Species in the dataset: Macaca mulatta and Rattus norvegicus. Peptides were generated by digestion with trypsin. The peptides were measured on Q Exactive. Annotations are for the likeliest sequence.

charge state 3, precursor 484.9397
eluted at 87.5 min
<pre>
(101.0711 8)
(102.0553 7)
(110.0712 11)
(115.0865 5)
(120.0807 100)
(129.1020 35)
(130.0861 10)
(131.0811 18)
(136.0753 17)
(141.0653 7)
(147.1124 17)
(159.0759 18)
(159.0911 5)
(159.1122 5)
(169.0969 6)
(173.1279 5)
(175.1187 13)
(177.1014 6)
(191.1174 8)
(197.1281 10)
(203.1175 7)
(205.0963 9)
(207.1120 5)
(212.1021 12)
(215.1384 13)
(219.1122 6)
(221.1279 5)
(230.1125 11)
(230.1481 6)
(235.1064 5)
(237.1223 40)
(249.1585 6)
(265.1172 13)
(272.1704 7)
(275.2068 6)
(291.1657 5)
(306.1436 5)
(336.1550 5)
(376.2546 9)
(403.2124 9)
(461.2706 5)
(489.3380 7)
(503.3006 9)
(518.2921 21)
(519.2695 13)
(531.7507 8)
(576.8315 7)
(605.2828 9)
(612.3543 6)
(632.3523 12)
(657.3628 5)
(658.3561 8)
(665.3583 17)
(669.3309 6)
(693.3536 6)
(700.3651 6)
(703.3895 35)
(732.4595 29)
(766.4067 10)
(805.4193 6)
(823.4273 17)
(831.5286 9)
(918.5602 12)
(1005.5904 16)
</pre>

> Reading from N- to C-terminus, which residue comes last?
It is lysine (K).

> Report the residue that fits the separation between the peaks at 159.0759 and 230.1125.
Gap: 71.0366 | Match: alanine (A) | Residue mass: 71.0371

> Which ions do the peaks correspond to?
mz,ion
147.1124,y1
275.2068,y2
376.2546,y3
489.3380,y4
732.4595,y7
831.5286,y8
918.5602,y9
1005.5904,y10
503.3006,y10++
576.8315,y11++
612.3543,y12++
159.0759,b2
230.1125,b3
129.1020,y1-H2O
130.0861,y1-NH3
141.0653,b2-H2O
212.1021,b3-H2O
131.0811,a2
120.0807,imm. F

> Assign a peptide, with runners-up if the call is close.
ASAAFSSVGSVITKK (confident)
Further peaks fit a co-eluting peptide: FGTFGGLGSK (2+), giving b2 205.0963, y3 291.1657, b3 306.1436, y5 461.2706, y6 518.2921, y7 665.3583, y8 766.4067, y9 823.4273